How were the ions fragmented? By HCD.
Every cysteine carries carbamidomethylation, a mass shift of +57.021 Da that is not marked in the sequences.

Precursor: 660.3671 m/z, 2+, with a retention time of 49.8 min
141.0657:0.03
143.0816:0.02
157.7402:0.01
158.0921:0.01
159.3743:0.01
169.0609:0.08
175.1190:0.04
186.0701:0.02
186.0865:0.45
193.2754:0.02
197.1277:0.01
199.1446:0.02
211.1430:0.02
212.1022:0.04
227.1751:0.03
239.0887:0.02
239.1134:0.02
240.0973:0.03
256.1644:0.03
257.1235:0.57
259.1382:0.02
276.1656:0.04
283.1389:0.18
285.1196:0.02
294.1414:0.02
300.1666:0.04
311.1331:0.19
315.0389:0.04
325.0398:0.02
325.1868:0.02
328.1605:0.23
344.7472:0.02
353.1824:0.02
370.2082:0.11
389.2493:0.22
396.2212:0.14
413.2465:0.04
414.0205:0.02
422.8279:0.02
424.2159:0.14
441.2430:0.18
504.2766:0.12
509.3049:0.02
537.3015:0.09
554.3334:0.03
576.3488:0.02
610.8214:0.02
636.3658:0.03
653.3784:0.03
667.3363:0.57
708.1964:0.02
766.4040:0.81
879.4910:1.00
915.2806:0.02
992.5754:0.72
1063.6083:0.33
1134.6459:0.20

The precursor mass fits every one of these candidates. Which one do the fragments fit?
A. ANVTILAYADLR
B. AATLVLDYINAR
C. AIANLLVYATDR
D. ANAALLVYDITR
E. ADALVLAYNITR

(D)
b and y ions matched to peaks: 3 for A, 2 for B, 3 for C, 15 for D and 3 for E.

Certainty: 0.98
Annotation: 175.1190 is y1; 276.1656 is y2; 389.2493 is y3; 504.2766 is y4; 667.3363 is y5; 766.4040 is y6; 879.4910 is y7; 992.5754 is y8; 1063.6083 is y9; 1134.6459 is y10; 186.0865 is b2; 257.1235 is b3; 328.1605 is b4; 441.2430 is b5; 554.3334 is b6; 259.1382 is y2-NH3; 169.0609 is b2-NH3; 239.1134 is b3-H2O; 240.0973 is b3-NH3; 311.1331 is b4-NH3; 424.2159 is b5-NH3; 537.3015 is b6-NH3; 636.3658 is b7-NH3; 158.0921 is a2; 300.1666 is a4; 413.2465 is a5; 143.0816 is AA internal; 227.1751 is LL internal; 256.1644 is AAL internal; 370.2082 is NAAL internal